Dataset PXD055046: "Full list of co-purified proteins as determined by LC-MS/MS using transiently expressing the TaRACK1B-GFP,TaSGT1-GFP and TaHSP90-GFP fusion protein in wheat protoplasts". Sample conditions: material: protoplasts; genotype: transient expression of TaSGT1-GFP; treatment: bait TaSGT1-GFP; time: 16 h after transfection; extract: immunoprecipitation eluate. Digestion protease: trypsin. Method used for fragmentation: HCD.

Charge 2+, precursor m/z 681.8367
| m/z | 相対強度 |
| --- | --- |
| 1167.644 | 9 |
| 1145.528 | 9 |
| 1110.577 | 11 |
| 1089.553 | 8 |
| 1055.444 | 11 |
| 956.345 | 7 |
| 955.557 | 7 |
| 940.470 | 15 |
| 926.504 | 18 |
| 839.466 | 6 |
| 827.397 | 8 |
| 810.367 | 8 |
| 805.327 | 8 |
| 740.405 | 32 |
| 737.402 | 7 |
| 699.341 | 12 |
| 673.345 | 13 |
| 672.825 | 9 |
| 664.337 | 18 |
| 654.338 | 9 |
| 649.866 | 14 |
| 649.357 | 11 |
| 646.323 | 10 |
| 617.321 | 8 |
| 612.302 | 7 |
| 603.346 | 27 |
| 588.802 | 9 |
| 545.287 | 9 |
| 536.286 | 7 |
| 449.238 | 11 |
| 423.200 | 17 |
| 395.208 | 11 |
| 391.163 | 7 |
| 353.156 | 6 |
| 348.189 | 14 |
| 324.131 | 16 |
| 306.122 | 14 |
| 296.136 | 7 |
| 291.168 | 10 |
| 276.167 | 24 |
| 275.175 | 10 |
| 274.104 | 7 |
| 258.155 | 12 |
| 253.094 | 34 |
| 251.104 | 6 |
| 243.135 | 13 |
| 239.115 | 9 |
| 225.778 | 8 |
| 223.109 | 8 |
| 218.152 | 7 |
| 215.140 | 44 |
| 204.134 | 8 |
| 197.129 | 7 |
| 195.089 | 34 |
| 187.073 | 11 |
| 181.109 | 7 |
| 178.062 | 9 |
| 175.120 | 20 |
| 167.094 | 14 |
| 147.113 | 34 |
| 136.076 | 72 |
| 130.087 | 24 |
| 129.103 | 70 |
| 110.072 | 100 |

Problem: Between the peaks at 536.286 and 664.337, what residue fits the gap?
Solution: Difference 128.051, in line with glutamine (Q) (residue mass 128.059).

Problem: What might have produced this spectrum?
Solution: HDAVIQSYTGSGK (confidence 99%)

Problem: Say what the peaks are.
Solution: 110.072 (immonium H), 129.103 (y1-H2O), 130.087 (y1-NH3), 136.076 (immonium Y), 147.113 (y1), 187.073 (internal-DA), 204.134 (y2), 223.109 (internal-SY-CO), 251.104 (internal-SY), 253.094 (b2), 291.168 (y3), 296.136 (a3), 306.122 (b3-H2O), 324.131 (b3), 348.189 (y4), 395.208 (a4), 423.200 (b4), 449.238 (y5), 536.286 (b5), 612.302 (y6), 664.337 (b6), 672.825 (precursor-H2O^2+), 699.341 (y7), 810.367 (y8-NH3), 827.397 (y8), 940.470 (y9), 1110.577 (y11)

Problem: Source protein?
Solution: RNA helicase (CFC21_088517, A0A9R1IJR8), residues 196 to 208 (shared; other genes: 2).

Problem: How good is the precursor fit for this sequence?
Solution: Since the calculated m/z is 681.8360, the error works out to +1.0 ppm.

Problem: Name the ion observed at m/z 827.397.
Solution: m/z 827.397 is due to y8, that is, the last 8 residues (QSYTGSGK), charge 1+.

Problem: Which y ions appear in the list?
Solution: y1, y2, y3, y4, y5, y6, y7, y8, y9 and y11.